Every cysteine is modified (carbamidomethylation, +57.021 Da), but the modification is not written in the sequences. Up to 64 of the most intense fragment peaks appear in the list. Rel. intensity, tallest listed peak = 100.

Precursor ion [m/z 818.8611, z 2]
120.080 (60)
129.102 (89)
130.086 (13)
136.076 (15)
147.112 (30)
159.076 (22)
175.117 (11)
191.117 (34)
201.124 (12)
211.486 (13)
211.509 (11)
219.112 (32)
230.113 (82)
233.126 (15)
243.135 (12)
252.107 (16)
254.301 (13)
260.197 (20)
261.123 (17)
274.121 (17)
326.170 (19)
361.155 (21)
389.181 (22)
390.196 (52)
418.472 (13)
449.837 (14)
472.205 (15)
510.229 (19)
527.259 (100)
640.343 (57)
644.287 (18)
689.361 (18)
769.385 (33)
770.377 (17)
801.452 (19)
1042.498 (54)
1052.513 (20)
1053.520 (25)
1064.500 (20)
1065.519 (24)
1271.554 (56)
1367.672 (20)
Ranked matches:
- AFM(ox)DNCLEIHNEK	firm
Modified residues: oxidation on M3
Elemental formula: C68H105N19O24S2
Theoretical neutral mass: 1635.7021 Da
Bonds covered: 8 of 12
Order taken from the database: A1-F2, D4-N5, C6-L7, N11-E12
Ions assigned:
120.080  F immonium
129.102  y(1)-H2O
130.086  y(1)-NH3
147.112  y(1)
191.117  a(2)
219.112  b(2)
243.135  internal-LE
252.107  internal-HN
274.121  internal-CL
390.196  y(3)
510.229  y(4)-NH3
527.259  y(4)
640.343  y(5)
769.385  y(6)
1042.498  y(8)
1271.554  y(10)

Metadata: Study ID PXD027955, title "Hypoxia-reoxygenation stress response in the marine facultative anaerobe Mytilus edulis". The sample under study is from Mytilus edulis. Experimental condition: material: digestive gland mitochondria; extract: phosphoprotein enrichment; treatment: hypoxia-reoxygenation (10 min anoxia, 15 min reoxygenation). Proteins were proteolysed with trypsin. Run on Q Exactive.